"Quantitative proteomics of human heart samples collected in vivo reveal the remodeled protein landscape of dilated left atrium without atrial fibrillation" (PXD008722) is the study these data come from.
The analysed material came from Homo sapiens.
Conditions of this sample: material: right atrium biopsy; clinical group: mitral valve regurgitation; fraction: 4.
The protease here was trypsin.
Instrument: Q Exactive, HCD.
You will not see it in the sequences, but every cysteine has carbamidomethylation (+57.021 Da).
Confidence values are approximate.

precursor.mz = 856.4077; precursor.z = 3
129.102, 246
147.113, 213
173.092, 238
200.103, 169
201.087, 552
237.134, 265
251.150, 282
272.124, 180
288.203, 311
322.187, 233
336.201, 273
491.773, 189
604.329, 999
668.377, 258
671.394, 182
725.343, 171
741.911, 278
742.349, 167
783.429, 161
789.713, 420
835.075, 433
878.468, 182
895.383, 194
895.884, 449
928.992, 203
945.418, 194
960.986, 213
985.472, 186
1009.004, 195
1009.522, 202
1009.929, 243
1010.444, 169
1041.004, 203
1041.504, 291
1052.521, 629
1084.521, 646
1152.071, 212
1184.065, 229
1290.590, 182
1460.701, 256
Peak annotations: y6 at 671.394, y6^2+ at 336.201, y9^2+ +PVD at 491.773, y11^2+ +PQ at 604.329, y12^2+ +K at 668.377, y13^2+ +F at 741.911, y16^2+ +TW[Trp->Kynurenin]M[Oxidation] at 960.986, y17^2+ +C at 1041.004, y18^2+ +S at 1084.521, y20^2+ +AQ at 1184.065, y20^3+ at 789.713, b2 +AE at 201.087, b3 +A at 272.124, y16-64^2+ at 928.992, y17-64^2+ at 1009.004, y18-64^2+ at 1052.521, y20-64^2+ at 1152.071, a2 at 173.092, parent-64^3+ at 835.075, y17^2+ isotope at 1041.504
Suggested sequence: AEAQSCTW[Trp->Kynurenin]M[Oxidation]FKPQPVDRPVGSR, tentative
Neutral mass: 2566.201 Da